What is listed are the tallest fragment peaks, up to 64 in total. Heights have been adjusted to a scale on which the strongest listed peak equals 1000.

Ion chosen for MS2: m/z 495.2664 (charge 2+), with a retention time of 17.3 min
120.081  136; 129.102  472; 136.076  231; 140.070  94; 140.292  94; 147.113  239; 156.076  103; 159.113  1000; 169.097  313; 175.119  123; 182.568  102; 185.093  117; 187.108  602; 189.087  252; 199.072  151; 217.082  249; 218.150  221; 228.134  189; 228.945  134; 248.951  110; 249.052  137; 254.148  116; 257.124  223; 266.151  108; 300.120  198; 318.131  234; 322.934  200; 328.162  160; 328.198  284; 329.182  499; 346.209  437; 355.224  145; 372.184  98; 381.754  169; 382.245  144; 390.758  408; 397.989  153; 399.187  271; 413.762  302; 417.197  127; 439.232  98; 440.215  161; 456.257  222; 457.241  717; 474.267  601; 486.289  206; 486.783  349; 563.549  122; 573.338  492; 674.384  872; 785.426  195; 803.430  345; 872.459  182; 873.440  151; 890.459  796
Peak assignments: a2 at 159.113, y6 at 674.384, y8 at 890.459, y4-17 at 457.241, b2 at 187.108, y4 at 474.267, y3-17 at 329.182, y5 at 573.338, y1-18 at 129.102, y3 at 346.209, y7 at 803.430, b2-18 at 169.097, y3-18 at 328.198, b4-18 at 399.187, int. SE-28 at 189.087, int. SE at 217.082, y1 at 147.113, int. SET at 318.131, int. QQ at 257.124, y4-18 at 456.257, y2 at 218.150, int. SET-18 at 300.120, int. VQ at 228.134, int. QQA at 328.162, y8-17 at 873.440, int. SE-18 at 199.072, b4 at 417.197
Likeliest peptide: VSETVQQAK
P(correct): 99%
Runners-up: none
Modified residues: none
Elemental formula: C41H72N12O16
Monoisotopic mass: 988.5189 Da
Error: -0.7 ppm
Explained intensity: 69%
Backbone bonds with an ion: 8 of 8
Observed mass: 988.518 Da
Peptide ends: one end was not made by the enzyme
Stretches of unproven order: none

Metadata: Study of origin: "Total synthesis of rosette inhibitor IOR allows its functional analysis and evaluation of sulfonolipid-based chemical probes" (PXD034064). Protein digestion was performed with trypsin.